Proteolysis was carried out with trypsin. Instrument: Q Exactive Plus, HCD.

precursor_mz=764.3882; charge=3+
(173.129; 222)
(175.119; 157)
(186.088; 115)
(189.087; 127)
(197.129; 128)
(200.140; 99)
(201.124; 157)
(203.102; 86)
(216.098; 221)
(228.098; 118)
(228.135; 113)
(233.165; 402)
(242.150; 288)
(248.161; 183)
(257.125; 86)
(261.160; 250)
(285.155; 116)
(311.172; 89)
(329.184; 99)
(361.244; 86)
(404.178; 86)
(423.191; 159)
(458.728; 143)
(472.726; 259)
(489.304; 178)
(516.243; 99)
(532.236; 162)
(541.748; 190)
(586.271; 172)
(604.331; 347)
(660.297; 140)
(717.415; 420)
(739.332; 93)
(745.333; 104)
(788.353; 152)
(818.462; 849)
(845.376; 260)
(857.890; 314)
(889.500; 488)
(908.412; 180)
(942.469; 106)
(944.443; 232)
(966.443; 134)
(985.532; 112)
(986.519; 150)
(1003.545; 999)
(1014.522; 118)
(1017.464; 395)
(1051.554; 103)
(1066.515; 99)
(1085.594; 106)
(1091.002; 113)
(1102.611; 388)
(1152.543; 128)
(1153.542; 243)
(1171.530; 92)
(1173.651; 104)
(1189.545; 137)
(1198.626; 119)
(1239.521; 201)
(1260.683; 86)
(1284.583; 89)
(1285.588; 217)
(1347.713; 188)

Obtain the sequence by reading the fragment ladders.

From precursor m/z 764.3882 and charge 3+, the neutral mass comes to 2290.143 Da.

y ladder (C-terminus first), start = water + proton (19.018):
y2 248.161: +229.143 = possibly K + T
y3 361.244: +113.083 = L/I
y4 489.304: +128.060 = Q
y5 604.331: +115.027 = D
y6 717.415: +113.084 = L/I
y7 818.462: +101.047 = T
y8 889.500: +71.038 = A
y9 1003.545: +114.045 = N
y10 1102.611: +99.066 = V
y11 1173.651: +71.040 = A
y12 1260.683: +87.032 = S
y13 1347.713: +87.030 = S
Gap from the last y ion to MH+: 943.44 = an open gap

b ladder from the N-terminus, baseline proton = 1.007:
b2 189.087: +188.080 = possibly G + M, or S + T
b4 404.178: +215.091 = possibly N + T, or Q + S
b5 532.236: +128.058 = Q
b6 660.297: +128.061 = Q
b7 788.353: +128.056 = Q
b8 845.376: +57.023 = G
b9 944.443: +99.067 = V
b ion 1189.545: +245.102 = possibly M + N

The steps fix [gap 188.080][gap 215.091]QQQGVSSAVNATLDQL[gap 229.143], where a mass stands for residues that they leave open. L is written for L/I.

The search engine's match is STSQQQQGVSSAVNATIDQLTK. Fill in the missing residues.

188.080: ST, 188.080 by calculation
215.091: SQ, 215.091 by calculation
229.143: TK, 229.143 by calculation
Whole peptide: calculated 2290.140 Da, measured 2290.143.

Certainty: near certain
Fragment ions:
m/z 186.088: QG internal
m/z 189.087: b2
m/z 216.098: SQ internal
m/z 242.150: QL internal
m/z 248.161: y2
m/z 257.125: QQ internal
m/z 285.155: QGV internal
m/z 361.244: y3
m/z 404.178: b4
m/z 489.304: y4
m/z 532.236: b5
m/z 604.331: y5
m/z 660.297: b6
m/z 717.415: y6
m/z 788.353: b7
m/z 818.462: y7
m/z 845.376: b8
m/z 889.500: y8
m/z 944.443: b9
m/z 985.532: y9-H2O
m/z 986.519: y9-NH3
m/z 1003.545: y9
m/z 1085.594: y10-NH3
m/z 1102.611: y10
m/z 1171.530: b12-H2O
m/z 1173.651: y11
m/z 1189.545: b12
m/z 1260.683: y12
m/z 1347.713: y13